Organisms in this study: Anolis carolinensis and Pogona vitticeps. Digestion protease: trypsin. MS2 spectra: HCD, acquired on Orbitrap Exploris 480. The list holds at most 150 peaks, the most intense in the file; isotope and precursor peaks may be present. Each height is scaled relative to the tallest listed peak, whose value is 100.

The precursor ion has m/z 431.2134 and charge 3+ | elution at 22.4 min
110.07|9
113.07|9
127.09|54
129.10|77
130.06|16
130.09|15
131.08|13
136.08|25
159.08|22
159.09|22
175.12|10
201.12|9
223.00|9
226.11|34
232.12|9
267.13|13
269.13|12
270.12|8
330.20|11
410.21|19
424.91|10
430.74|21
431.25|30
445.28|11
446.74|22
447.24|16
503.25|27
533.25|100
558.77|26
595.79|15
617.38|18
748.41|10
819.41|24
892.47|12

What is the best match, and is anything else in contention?
TGQWSAKPTC(+57.02)R
Estimated confidence: 0.99
Also possible: none

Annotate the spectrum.
131.08 a(2), 159.08 b(2), 159.09 imm W, 175.12 y(1), 267.13 y(4)²⁺, 269.13 b(3)-H2O, 410.21 y(7)²⁺, 503.25 y(8)²⁺, 533.25 y(4), 558.77 y(9)-NH3²⁺, 595.79 y(10)²⁺, 819.41 y(7)

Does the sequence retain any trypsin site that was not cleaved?
None were missed.